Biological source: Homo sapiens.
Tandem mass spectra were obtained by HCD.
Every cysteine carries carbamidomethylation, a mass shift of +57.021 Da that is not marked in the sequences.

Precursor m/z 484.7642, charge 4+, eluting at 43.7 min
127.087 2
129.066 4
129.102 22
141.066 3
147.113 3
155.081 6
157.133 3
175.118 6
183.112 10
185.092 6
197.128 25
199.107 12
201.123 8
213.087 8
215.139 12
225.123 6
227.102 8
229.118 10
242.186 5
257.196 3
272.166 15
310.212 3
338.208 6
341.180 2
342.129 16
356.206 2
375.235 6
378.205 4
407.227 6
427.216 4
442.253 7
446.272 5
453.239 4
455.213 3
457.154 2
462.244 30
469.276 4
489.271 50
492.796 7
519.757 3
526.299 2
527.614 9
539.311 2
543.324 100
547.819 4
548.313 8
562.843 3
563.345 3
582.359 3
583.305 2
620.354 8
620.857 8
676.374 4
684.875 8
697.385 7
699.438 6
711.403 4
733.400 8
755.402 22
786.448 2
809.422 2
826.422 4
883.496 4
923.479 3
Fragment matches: y1 +R = 175.118 | y3 +SL = 375.235 | y4 +A = 446.272 | y5 +P = 543.324 | y5²⁺ = 272.166 | y7 +PD = 755.402 | y7²⁺ = 378.205 | y8 +K = 883.496 | y8²⁺ = 442.253 | y10²⁺ +LK = 562.843 | y11²⁺ +D = 620.354 | y12²⁺ +E = 684.875 | y13²⁺ +P = 733.400 | y13³⁺ = 489.271 | y14³⁺ +D = 527.614 | y5-NH3 = 526.299 | b2-H2O = 225.123 | b3-H2O = 338.208 | b4-H2O = 453.239 | a2 = 215.139 | internal SL-H2O = 183.112 | internal DP-CO = 185.092 | internal PE-CO = 199.107 | internal SL = 201.123 | internal DP = 213.087 | internal PE = 227.102 | internal LD = 229.118 | internal LK = 242.186 | internal KK = 257.196 | internal KPD = 341.180 | internal DPE = 342.129 | internal LDPE = 455.213 | internal DPED = 457.154 | internal KKPD = 469.276 | internal PEDLK = 583.305 | internal PEDLKK = 711.403 | y10²⁺ isotope = 563.345 | y11²⁺ isotope = 620.857
Assignment: ELLDPEDLKKPDPASLR (near certain)
Precursor mass error: -1.9 ppm; Intensity explained: 70%; Protein match: Anamorsin (CIAPIN1, Q6FI81); Protein positions: 217-233; Protein's organism: Homo sapiens; Measured neutral mass: 1935.028 Da